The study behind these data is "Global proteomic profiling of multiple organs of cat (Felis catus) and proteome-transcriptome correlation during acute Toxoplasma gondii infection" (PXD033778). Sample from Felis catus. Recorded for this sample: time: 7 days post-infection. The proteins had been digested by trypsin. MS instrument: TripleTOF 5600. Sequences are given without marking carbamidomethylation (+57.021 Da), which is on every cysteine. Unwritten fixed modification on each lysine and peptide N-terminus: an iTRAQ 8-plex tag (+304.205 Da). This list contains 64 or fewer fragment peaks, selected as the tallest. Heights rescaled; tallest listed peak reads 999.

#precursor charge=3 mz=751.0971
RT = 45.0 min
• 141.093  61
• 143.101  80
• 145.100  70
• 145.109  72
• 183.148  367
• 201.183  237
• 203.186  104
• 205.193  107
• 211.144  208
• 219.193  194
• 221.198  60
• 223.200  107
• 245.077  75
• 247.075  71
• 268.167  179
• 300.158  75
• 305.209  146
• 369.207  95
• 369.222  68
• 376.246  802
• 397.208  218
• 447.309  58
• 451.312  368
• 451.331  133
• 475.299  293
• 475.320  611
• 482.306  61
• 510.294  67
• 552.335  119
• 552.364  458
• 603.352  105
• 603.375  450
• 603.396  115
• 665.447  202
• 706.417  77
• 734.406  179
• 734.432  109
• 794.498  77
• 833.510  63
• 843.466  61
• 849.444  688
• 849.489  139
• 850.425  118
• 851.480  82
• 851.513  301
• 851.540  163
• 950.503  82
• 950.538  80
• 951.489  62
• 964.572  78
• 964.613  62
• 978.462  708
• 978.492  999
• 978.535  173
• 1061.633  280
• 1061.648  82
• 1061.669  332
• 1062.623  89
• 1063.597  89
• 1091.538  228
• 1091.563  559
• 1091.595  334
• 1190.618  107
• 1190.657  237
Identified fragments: 451.31: y(1), 552.36: y(2), 665.45: y(3), 794.50: y(4), 851.51: y(5), 964.61: y(6), 1061.65: y(7), 376.25: b(1), 475.32: b(2), 603.38: b(3), 734.41: b(4), 849.44: b(5), 978.49: b(6), 1091.56: b(7), 1190.66: b(8), 833.51: y(5)-H2O, 706.42: a(4), 183.15: internal-PL-CO, 211.14: internal-PL, 245.08: internal-DE, 247.08: internal-MD, 268.17: internal-PLG, 397.21: internal-PLGE, 510.29: internal-PLGEL
Likeliest peptide: AVQMDELVPLGELTK
Estimated probability: 99%
Monoisotopic mass: 2250.2755 Da | Share of listed intensity explained: 57% | Bonds covered: 14 of 14 | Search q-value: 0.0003 | Neutral mass: 2250.269 Da | Order not fixed by the main ion series: none